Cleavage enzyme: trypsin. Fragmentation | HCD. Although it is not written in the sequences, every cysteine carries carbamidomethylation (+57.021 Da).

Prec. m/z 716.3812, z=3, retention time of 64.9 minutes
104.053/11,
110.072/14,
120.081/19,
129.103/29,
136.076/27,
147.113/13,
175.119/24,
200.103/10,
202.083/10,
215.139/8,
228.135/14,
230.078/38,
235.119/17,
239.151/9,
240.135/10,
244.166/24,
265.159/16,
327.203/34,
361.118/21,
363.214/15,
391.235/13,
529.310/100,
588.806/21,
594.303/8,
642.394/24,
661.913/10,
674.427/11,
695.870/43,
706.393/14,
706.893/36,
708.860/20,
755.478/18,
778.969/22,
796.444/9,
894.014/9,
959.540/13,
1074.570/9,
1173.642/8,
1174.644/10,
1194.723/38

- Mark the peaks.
  175.119 [y1 +R], 529.310 [y5], 265.159 [y5(2+)], 642.394 [y6 +L], 755.478 [y7 +L], 1194.723 [y11], 661.913 [y12(2+) +K], 778.969 [y14(2+) +PH], 894.014 [y16(2+) +TE], 959.540 [y17(2+) +M], 230.078 [b2 +ND], 361.118 [b3 +M], 202.083 [a2], 215.139 [int(LT)], 235.119 [int(PH)], 363.214 [int(PHK)], 104.053 [M immonium], 110.072 [H immonium]

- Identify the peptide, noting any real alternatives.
  NDMTEPHKPLTQLLPGISR
Posterior probability: 99%
Other possibilities: none close

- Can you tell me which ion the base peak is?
  The peak at m/z 529.310 comes from y5, that is, the last 5 residues (PGISR), charge 1+.

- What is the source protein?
  Mitogen-activated protein kinase 6 (MAPK6, Q16659), residues 269 to 287.

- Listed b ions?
  b2 and b3.

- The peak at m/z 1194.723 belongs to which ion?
  The peak at m/z 1194.723 belongs to y11, i.e. the last 11 residues (PLTQLLPGISR), charge 1+.